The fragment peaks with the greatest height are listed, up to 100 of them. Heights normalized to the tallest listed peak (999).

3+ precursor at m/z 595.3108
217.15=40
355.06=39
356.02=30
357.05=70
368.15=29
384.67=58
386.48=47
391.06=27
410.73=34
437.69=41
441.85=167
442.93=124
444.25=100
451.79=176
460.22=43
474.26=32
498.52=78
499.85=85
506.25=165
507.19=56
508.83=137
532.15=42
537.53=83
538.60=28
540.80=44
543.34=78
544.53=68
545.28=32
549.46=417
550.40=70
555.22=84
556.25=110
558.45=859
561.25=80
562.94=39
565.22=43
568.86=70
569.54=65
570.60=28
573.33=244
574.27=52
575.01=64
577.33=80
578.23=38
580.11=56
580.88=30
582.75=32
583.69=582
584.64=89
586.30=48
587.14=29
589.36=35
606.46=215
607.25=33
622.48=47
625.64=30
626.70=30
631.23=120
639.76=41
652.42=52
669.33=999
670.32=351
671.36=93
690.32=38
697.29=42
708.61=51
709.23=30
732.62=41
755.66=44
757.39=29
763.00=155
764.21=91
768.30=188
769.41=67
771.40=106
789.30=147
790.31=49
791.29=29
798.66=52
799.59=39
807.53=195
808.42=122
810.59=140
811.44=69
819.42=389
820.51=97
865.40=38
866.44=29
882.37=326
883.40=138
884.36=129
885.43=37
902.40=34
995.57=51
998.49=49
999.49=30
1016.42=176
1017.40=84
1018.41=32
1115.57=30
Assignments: y4 = 506.25; y5 = 669.33; y6 = 768.30; y7 = 882.37; y7^2+ = 441.85; y10^2+ = 606.46; y14^2+ = 807.53; b5 = 474.26; b6 = 573.33; b8 = 789.30; b9 = 902.40; b9^2+ = 451.79; b10 = 1016.42; b10^2+ = 508.83; b11 = 1115.57; b11^2+ = 558.45; b14^2+ = 763.00; b15^2+ = 819.42; y7-17 = 865.40; b6-18 = 555.22; b10-18 = 998.49; b10-18^2+ = 499.85; b11-18^2+ = 549.46; b15-18^2+ = 810.59; y4 M+1 = 507.19; b6 M+1 = 574.27; y5 M+1 = 670.32; y6 M+1 = 769.41; b8 M+1 = 790.31; y7 M+1 = 883.40; b10-18 M+1 = 999.49; b10 M+1 = 1017.40
Shortlist: {"VATTTVSELNVYDMLK": "confident"}
Molecular formula: C78H130N18O27S; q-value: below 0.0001; Source protein: Large ribosomal subunit protein uL4 (rplD, A0AAC9W202); Location: 172-187; Order taken from the database: V1-A2, S7-E8, D13-M14

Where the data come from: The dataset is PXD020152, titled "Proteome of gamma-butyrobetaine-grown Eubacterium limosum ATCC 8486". The biological source of the sample is Eubacterium limosum. Sample details: strain: ATCC 8486; genome: CP019962.1; material: cells; treatment: gamma-butyrobetaine as growth substrate; dose: 50 mM; medium: defined anaerobic low salt medium. Digestion protease: trypsin. Mass spectrometer used: Orbitrap Fusion. Fragments were measured at unit resolution, so match them within 0.5 m/z.